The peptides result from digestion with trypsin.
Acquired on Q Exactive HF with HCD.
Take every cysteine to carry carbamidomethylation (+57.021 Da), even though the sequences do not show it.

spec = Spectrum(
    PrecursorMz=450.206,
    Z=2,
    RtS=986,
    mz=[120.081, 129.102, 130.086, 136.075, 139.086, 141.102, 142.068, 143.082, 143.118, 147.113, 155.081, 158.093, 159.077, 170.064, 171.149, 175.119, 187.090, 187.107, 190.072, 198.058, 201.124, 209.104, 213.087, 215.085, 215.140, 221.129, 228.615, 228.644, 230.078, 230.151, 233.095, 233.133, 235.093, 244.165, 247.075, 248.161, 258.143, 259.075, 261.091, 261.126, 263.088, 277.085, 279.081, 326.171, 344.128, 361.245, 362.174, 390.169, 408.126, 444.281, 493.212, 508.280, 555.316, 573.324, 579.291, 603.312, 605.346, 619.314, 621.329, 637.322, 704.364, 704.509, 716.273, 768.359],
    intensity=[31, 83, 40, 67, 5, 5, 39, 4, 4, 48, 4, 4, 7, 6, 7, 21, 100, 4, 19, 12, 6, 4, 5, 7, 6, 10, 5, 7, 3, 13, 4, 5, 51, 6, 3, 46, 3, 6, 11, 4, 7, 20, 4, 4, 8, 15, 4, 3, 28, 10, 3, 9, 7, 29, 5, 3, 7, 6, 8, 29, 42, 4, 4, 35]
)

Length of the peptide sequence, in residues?
Number of residues: 7.

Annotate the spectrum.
{"y1 +K": 147.113, "y2 +T": 248.161, "y3 +I": 361.245, "y4 +M(+15.99)": 508.280, "y5 +E": 637.322, "y6 +M": 768.359, "b2 +MM": 263.088, "y1-H2O": 129.102, "y1-NH3": 130.086, "y2-H2O": 230.151, "y4-CH4SO": 444.281, "y5-CH4SO": 573.324, "y5-H2O": 619.314, "y6-CH4SO": 704.364, "a2": 235.093, "M(+15.99)IT internal": 362.174, "EM(+15.99)I internal": 390.169, "MEM(+15.99) internal": 408.126}

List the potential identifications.
MMEM(+15.99)ITK - 99%

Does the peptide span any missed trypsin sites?
Count: 0.

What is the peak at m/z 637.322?
m/z 637.322: y5, the last 5 residues (EMITK), charge 1+.

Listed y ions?
y1, y2, y3, y4, y5 and y6.